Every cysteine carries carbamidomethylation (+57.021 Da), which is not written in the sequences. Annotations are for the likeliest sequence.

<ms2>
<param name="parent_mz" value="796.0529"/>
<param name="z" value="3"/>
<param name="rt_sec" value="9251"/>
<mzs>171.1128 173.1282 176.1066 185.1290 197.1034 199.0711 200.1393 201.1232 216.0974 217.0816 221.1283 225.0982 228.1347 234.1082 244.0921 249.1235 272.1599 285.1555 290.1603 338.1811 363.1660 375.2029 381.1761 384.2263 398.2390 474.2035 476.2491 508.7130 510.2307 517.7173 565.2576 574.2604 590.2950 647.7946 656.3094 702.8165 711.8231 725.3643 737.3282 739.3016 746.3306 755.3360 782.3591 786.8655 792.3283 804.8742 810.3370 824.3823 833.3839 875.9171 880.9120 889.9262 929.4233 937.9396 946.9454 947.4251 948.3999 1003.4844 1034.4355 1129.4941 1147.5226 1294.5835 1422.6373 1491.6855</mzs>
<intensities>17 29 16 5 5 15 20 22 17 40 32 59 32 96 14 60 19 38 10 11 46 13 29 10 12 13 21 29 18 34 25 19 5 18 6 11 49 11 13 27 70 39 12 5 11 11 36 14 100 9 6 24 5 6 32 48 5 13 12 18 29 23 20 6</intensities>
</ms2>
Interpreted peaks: 171.1128 -> internal LG; 173.1282 -> internal SL-CO; 197.1034 -> a2; 200.1393 -> internal IN-CO; 201.1232 -> internal SL; 216.0974 -> y2-H2O; 217.0816 -> y2-NH3; 221.1283 -> internal FT-CO; 225.0982 -> b2; 228.1347 -> internal IN; 234.1082 -> y2; 249.1235 -> internal FT; 285.1555 -> internal GIN; 338.1811 -> b3; 363.1660 -> y3-H2O; 375.2029 -> internal NIF; 381.1761 -> y3; 384.2263 -> internal VGIN; 398.2390 -> internal GINI; 474.2035 -> b9++; 476.2491 -> y4-H2O; 508.7130 -> b10-H2O++; 510.2307 -> b5; 517.7173 -> b10++; 565.2576 -> b11-H2O++; 574.2604 -> b11++; 590.2950 -> y5-H2O; 647.7946 -> b12++; 702.8165 -> b13-H2O++; 711.8231 -> b13++; 739.3016 -> b7; 746.3306 -> b14-H2O++; 755.3360 -> b14++; 792.3283 -> b8-H2O; 804.8742 -> b15++; 810.3370 -> b8; 824.3823 -> b16-H2O++; 833.3839 -> b16++; 889.9262 -> b17++; 937.9396 -> b18-H2O++; 946.9454 -> b18++; 1003.4844 -> b19++; 1034.4355 -> b10; 1129.4941 -> b11-H2O; 1147.5226 -> b11; 1294.5835 -> b12; 1422.6373 -> b13
Sequence: HSLGDNDAHSIFQSVGINIFTN
Confidence: 99%
Precursor mass error: +0.8 ppm | Intensity explained: 86% | Backbone bonds with an ion: 17 of 21 | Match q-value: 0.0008 | Specificity: one end was not made by the enzyme

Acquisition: The enzyme used for digestion was trypsin. Mass spectrometer: Q Exactive Plus.